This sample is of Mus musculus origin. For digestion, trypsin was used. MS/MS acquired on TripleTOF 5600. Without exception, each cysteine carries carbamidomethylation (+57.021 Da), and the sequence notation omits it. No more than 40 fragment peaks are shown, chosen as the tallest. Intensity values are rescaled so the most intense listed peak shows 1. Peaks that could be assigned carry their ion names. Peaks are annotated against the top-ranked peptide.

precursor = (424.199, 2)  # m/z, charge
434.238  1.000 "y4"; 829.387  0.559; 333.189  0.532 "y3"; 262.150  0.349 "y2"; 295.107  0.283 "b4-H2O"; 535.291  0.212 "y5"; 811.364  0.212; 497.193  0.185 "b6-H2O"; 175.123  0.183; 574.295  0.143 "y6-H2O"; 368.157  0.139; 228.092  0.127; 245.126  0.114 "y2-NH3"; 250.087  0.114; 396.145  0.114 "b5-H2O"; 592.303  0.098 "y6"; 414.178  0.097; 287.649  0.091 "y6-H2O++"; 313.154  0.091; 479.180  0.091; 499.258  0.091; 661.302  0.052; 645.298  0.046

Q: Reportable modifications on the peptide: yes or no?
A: Yes. Mods: cyclisation to pyroglutamate on the N-terminus.

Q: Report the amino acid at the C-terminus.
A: Arginine [R].

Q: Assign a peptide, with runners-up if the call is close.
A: {"[-17.0265]-QGSGTTASR": "near certain"}

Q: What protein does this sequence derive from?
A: Collagen alpha-1(XII) chain (Col12a1, Q60847), residues 1078 to 1086.

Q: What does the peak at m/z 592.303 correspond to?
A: m/z 592.303 is labelled y6, which refers to the last 6 residues (GTTASR), charge 1+.

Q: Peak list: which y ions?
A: y2, y3, y4, y5 and y6.